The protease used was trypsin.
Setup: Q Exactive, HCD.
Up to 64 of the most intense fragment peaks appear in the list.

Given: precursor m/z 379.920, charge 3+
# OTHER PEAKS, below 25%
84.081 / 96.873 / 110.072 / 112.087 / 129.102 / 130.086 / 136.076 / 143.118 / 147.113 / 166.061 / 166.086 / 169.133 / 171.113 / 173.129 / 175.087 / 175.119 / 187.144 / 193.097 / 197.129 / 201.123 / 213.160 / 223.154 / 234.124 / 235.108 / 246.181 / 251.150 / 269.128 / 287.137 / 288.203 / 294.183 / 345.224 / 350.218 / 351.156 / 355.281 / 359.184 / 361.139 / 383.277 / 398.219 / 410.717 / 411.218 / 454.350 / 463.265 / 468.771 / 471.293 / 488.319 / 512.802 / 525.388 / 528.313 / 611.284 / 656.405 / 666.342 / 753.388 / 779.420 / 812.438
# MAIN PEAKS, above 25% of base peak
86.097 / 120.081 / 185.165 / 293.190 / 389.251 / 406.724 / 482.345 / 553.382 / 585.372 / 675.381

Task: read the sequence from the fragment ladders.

Precursor m/z = 379.920, charge = 3+, neutral mass = 1136.738 Da.

y series from the C-terminal end, starting value H2O + H+ (19.018):
y1 175.119: +156.101 = R
y2 288.203: +113.084 = L/I
y3 389.251: +101.048 = T
y4 488.319: +99.068 = V
y5 585.372: +97.053 = P
y6 656.405: +71.033 = A
Step from the last y ion to MH+: 481.34 = a stretch of undetermined residues

In the b series, reading runs from the N-terminus and begins at a proton (1.007):
b(n) 383.277: +382.270 = a stretch of undetermined residues
b(n) 482.345: +99.068 = V
b(n) 553.382: +71.037 = A

That gives <gap 382.270>VAPVTLR; these steps do not settle the rest. L stands for leucine or isoleucine, which have the same mass.

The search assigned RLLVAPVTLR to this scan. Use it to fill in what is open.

RLL weighs 382.269, for the gap of 382.270.
The whole peptide comes to 1136.739 Da, against 1136.738 measured.

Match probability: 0.99
Peak identities: imm L/I at 86.10, imm R-NH3 at 112.09, VA-CO internal at 143.12, PV-CO internal at 169.13, VA internal at 171.11, VT-CO internal at 173.13, y1 at 175.12, LV-CO internal at 185.17, PV internal at 197.13, VT internal at 201.12, LV internal at 213.16, y2 at 288.20, y5²⁺ at 293.19, a3 at 355.28, b3 at 383.28, y3 at 389.25, a4 at 454.35, y4-NH3 at 471.29, b4 at 482.35, y4 at 488.32, a5 at 525.39, b5 at 553.38, y5 at 585.37, y6 at 656.41